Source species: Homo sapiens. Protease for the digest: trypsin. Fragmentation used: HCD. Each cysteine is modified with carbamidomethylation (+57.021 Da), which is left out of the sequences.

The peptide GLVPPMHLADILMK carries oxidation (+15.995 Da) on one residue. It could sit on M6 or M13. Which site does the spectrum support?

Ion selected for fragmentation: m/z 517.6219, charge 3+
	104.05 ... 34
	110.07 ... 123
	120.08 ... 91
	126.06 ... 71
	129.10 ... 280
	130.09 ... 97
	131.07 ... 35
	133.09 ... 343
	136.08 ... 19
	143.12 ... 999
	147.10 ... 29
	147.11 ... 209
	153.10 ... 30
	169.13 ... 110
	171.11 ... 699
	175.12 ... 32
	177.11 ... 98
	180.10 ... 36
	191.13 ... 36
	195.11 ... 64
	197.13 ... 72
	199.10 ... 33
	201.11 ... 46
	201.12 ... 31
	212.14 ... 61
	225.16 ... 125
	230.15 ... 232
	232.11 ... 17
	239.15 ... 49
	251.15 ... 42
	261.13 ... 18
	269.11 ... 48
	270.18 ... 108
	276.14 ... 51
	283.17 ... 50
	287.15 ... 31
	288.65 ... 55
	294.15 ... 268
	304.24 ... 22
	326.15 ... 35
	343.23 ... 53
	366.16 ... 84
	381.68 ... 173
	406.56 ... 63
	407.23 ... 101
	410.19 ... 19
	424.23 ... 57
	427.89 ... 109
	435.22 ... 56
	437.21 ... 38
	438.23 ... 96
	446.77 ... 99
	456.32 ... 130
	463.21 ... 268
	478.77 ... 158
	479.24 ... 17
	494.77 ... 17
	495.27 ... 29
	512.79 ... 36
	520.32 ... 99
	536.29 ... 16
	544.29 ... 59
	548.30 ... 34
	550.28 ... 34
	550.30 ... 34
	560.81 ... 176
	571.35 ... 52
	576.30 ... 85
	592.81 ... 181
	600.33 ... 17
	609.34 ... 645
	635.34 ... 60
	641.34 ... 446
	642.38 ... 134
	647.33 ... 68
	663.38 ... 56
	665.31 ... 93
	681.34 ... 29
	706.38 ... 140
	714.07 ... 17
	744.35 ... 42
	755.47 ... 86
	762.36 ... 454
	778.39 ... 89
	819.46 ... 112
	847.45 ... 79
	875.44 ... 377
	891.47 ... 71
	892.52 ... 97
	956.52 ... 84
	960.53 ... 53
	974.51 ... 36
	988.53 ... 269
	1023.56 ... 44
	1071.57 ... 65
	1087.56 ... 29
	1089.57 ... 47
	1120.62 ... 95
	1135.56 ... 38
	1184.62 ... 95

The signal assigned to y2 at 294.15, y8++ at 478.77 and y6 at 706.38 is compatible with M13 and not with M6. M13 carries the modification: GLVPPMHLADILM[Oxidation]K.

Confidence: firm
Assigned peaks:
mz,ion
104.05,imm M
110.07,imm H
129.10,y1-H2O
130.09,y1-NH3
143.12,a2
147.11,y1
153.10,b2-H2O
171.11,b2
230.15,y2-CH4SO
270.18,b3
276.14,y2-H2O
294.15,y2
326.15,PPM internal
343.23,y3-CH4SO
366.16,PMH internal
407.23,y3
427.89,y11+++
437.21,HLAD internal
446.77,y8-CH4SO++
456.32,y4-CH4SO
463.21,PPMH internal
478.77,y8++
479.24,PMHL internal
520.32,y4
544.29,y9++
550.28,PMHLA internal
560.81,y10-CH4SO++
571.35,y5-CH4SO
576.30,PPMHL internal
592.81,y10++
609.34,y11-CH4SO++
635.34,y5
641.34,y11++
642.38,y6-CH4SO
647.33,PPMHLA internal
665.31,PMHLAD internal
706.38,y6
755.47,y7-CH4SO
819.46,y7
892.52,y8-CH4SO
956.52,y8
1023.56,y9-CH4SO
1087.56,y9
1120.62,y10-CH4SO
1184.62,y10